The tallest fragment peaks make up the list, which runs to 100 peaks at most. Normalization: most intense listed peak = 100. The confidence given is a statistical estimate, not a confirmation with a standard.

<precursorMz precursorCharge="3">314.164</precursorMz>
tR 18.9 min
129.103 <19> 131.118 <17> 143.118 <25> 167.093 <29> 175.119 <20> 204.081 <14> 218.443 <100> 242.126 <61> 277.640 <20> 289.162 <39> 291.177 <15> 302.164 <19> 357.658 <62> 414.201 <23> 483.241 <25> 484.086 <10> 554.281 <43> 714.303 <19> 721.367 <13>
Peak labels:
ion	m/z
y1+ +R	175.119
y3+ +GG	289.162
y4+ +H[Carbamidomethyl]	483.241
y4++	242.126
y5+ +A	554.281
y5++	277.640
y6+ +C[Carbamidomethyl]	714.303
y6++	357.658
y7++ +L	414.201
Candidates, best first:
1) ILC[Carbamidomethyl]AH[Carbamidomethyl]GGR, probability 75%
Measured neutral mass: 939.470 Da

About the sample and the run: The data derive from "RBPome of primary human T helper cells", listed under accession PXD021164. The sample under study is from Homo sapiens. The study maps RNA-binding proteins (the RBPome) of primary T helper cells by UV crosslinking followed by oligo-dT RNA interactome capture and orthogonal organic phase separation. This human RNA interactome capture subset compares UV-crosslinked with non-crosslinked CD4+ T cell blasts cultured under TH0 conditions from separate donors, plus one induced regulatory T cell sample. The sample: material: CD4+ T helper cells (TH0 culture); treatment: UV crosslinking; extract: oligo-dT RNA interactome capture eluate, RNase treated. Proteins were subjected to digestion with trypsin. Instrument: Q Exactive HF (fragmentation by HCD).